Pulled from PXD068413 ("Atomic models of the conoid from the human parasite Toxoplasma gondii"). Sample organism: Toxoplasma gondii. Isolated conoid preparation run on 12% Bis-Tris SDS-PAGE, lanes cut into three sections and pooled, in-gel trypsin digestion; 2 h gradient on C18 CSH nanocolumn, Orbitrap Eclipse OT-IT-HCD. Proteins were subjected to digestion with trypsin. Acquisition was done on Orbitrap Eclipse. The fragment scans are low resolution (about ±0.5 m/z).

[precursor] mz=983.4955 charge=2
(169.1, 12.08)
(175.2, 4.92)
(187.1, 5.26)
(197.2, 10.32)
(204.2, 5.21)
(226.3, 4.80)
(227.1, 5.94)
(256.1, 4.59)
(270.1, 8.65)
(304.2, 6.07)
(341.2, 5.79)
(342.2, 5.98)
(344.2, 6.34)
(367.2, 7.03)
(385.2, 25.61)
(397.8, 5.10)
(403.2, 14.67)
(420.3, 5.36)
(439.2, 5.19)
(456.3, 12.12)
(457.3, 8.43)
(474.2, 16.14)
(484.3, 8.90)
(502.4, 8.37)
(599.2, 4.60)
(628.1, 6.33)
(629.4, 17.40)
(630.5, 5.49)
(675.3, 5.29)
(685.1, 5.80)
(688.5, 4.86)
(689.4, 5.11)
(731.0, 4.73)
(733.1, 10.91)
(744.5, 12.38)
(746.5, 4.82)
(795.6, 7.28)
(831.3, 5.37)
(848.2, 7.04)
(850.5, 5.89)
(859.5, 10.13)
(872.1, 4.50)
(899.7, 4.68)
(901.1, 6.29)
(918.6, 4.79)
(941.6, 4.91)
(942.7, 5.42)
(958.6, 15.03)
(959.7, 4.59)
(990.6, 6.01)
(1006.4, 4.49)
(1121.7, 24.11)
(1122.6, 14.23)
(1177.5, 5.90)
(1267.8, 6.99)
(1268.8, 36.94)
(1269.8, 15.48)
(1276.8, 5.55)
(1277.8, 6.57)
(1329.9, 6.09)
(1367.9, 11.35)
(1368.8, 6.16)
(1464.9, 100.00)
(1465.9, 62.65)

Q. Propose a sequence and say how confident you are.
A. EGTDVPVFYVDDLLVER
Match confidence: 99%

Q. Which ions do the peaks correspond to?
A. 175.2 y1, 304.2 y2, 629.4 y5, 744.5 y6, 859.5 y7, 958.6 y8, 1121.7 y9, 1268.8 y10, 1367.9 y11, 1464.9 y12, 733.1 y12^2, 187.1 b2, 403.2 b4, 502.4 b5, 941.6 y8-NH3, 169.1 b2-H2O, 270.1 b3-H2O, 385.2 b4-H2O, 484.3 b5-H2O, 990.6 b9-H2O, 474.2 a5, 630.5 y5 M+1, 959.7 y8 M+1, 1122.6 y9 M+1, 1269.8 y10 M+1, 1368.8 y11 M+1, 1465.9 y12 M+1

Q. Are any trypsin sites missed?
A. No.

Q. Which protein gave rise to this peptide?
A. Tic22-like family protein (TGME49_286050, S8FBL1), residues 390 to 406.

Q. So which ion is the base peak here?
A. Peak m/z 1464.9 -> y12: the last 12 residues (PVFYVDDLLVER), charge 1+.

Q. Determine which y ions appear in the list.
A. y1, y2, y5, y6, y7, y8, y9, y10, y11 and y12.